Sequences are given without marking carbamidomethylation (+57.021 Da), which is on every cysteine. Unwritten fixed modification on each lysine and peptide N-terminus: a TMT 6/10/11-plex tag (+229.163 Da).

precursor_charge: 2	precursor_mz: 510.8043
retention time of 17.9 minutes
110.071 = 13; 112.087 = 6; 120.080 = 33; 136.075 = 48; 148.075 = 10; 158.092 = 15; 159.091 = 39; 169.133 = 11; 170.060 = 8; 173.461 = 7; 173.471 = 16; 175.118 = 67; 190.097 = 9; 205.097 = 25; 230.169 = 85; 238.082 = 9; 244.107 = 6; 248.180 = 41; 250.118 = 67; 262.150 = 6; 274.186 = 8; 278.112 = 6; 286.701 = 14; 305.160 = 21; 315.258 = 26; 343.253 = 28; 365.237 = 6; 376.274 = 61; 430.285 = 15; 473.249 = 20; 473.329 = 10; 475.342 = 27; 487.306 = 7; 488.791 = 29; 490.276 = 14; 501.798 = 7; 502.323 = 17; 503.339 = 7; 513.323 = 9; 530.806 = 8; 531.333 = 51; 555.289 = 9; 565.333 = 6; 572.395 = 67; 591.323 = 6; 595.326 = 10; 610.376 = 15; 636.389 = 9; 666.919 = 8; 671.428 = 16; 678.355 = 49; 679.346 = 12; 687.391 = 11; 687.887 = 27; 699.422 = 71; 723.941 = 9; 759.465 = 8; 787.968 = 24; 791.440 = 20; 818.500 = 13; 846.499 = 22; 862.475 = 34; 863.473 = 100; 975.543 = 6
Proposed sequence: ISTPAFR
ID confidence: firm
Modified residues: only the fixed ones
Chemical formula: C44[13C]4H78N11[15N]O12
Share of listed intensity explained: 38%
Cleavages seen: 5 of 6
Precursor neutral mass: 1019.594 Da
Order not shown by the fragments: P4-A5
Identified fragments: 230.169 [whole tag], 699.422 [b_5], 175.118 [y_1], 531.333 [b_3], 678.355 [y_6], 120.080 [immonium F], 343.253 [b_1], 315.258 [a_1], 305.160 [y_2-NH3], 473.249 [y_4-NH3], 671.428 [a_5], 158.092 [y_1-NH3], 610.376 [b_4-H2O], 430.285 [b_2], 490.276 [y_4], 513.323 [b_3-H2O], 503.339 [a_3], 501.798 [prec-H2O²⁺], 112.087 [immonium R-NH3], 591.323 [y_5]

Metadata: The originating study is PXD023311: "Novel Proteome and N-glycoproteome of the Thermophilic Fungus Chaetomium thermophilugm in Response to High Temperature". Sample organism: Thermochaetoides thermophila. Sample conditions: strain: CGMCC 3.17990; material: mycelium; medium: CCM medium; time: 3 days growth; temperature: 30, 50 and 55 °C mixed in one TMT set; fraction: 9. Digestion: trypsin. Fragmentation was carried out by HCD, with Q Exactive Plus as the instrument.